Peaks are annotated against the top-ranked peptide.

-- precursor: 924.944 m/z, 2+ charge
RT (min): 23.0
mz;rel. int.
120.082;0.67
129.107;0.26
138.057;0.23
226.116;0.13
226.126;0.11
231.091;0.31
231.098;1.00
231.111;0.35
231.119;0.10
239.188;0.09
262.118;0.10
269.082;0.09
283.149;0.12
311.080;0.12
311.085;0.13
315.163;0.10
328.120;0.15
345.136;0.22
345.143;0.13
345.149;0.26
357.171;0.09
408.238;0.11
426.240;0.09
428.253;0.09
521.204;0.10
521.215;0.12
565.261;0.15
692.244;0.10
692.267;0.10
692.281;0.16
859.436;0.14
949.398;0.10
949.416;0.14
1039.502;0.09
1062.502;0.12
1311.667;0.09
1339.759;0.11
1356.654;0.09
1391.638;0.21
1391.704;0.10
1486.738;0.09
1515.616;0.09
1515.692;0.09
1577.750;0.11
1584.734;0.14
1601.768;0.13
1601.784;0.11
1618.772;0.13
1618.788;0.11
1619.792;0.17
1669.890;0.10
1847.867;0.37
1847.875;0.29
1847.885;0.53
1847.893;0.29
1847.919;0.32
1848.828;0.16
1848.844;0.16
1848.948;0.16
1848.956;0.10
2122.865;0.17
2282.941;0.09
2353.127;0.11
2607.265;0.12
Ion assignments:
120.082 imm(F)
231.098 y2
328.120 y3-NH3
345.143 y3
428.253 int GKEL
521.204 b4
692.267 b6
949.398 b8
1062.502 b9
1311.667 y12-NH3
1391.638 b12
1486.738 b13-H2O
1601.768 b14-NH3
1618.788 b14
1619.792 b14 isotope
Best hit: (-17.03)-QDFFNGKELNKSINPD (prob. 0.90)
Modified residues: cyclisation to pyroglutamate on the N-terminus | Formula: C82H121N21O28 | Calculated mass: 1847.8690 Da | Intensity explained: 29% | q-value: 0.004 | Precursor neutral mass: 1847.873 Da | Order taken from the database: Q1-F4, N5-G6, K7-E8, N10-S12, P15-D16

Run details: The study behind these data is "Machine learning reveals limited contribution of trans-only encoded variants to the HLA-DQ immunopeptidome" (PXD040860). Sampled organism(s): Homo sapiens. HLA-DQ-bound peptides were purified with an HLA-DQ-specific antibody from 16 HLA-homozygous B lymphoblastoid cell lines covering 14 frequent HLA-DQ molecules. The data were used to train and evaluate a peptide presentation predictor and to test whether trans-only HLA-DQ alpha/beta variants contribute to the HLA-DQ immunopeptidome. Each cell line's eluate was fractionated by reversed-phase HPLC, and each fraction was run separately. Recorded for this sample: run type: fraction series; strain: IHW09072; material: HLA-homozygous B lymphoblastoid cells; medium: RPMI with 15% fetal bovine serum and sodium pyruvate; extract: HLA-DQ-bound peptides (SPVL3 antibody affinity eluate); fraction: RP-HPLC fraction 22. Digestion enzyme: none used. The mass spectrometer was TripleTOF 5600.